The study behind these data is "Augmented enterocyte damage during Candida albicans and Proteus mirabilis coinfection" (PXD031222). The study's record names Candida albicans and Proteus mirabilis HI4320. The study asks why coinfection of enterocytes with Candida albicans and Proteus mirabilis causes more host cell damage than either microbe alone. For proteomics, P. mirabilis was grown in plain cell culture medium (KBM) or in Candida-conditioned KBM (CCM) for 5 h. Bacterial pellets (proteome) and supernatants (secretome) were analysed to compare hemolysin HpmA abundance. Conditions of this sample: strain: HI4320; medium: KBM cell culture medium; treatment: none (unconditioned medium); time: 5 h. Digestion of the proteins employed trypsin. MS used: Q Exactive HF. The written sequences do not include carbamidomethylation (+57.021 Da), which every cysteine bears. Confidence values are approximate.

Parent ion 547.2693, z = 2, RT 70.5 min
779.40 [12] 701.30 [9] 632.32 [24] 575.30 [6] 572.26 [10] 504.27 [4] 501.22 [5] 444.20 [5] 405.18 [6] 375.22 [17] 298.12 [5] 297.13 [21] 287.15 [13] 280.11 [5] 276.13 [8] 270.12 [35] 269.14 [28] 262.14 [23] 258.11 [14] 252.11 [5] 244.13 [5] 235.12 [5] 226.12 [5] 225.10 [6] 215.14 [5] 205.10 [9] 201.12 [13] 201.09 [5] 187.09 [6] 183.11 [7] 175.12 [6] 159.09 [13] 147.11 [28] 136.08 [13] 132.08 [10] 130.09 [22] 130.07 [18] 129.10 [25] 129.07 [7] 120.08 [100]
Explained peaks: imm F at 120.08 | internal-GA at 129.07 | y1-H2O at 129.10 | y1-NH3 at 130.09 | y1 at 147.11 | imm W at 159.09 | internal-AE at 201.09 | internal-FG at 205.10 | y2-H2O at 244.13 | internal-GAE at 258.11 | y2 at 262.14 | internal-FGA at 276.13 | a2 at 287.15 | b2-H2O at 297.13 | b2-NH3 at 298.12 | y3 at 375.22 | internal-FGAE at 405.18 | b3-H2O at 444.20 | b4-H2O at 501.22 | y4 at 504.27 | b5-H2O at 572.26 | y5 at 575.30 | y6 at 632.32 | b6-H2O at 701.30 | y7 at 779.40
Top candidate: QWFGAELDK
Confidence: firm, 99%
Backbone bonds with an ion: 7 of 8 | Species: Proteus mirabilis | Precursor neutral mass: 1092.524 Da